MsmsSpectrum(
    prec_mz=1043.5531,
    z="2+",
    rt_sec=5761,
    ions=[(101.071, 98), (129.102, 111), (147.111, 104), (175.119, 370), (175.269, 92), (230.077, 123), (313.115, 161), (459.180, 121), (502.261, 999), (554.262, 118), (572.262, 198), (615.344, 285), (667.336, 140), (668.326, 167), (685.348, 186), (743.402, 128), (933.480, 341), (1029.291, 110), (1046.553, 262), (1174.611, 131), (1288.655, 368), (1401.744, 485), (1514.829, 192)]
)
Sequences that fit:
- DNTQLLINQLW(kyn)QLPTER - 0.90
Theoretical neutral mass: 2085.0855 Da
Backbone bonds with an ion: 12 of 16
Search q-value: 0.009
Source protein: Ribosome biogenesis regulatory protein homolog (RRS1, Q15050)
Protein positions: 67-83
Measured neutral mass: 2085.092 Da
Order not fixed by the main ion series: D1-N2, T3-Q4, P14-E16
Assignments:
- imm Q, 101.071
- y1, 175.119
- b2, 230.077
- b3-H2O, 313.115
- b4, 459.180
- y4, 502.261
- b5-H2O, 554.262
- b5, 572.262
- y5, 615.344
- b6-H2O, 667.336
- b6-NH3, 668.326
- b6, 685.348
- y6, 743.402
- y7, 933.480
- y8, 1046.553
- y9, 1174.611
- y10, 1288.655
- y11, 1401.744
- y12, 1514.829

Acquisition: Origin (species): Homo sapiens. Conditions of this sample: strain: VCaP; material: prostate cancer cell line. The protease used was trypsin. The spectra come from Q Exactive Plus, and fragmentation was by HCD.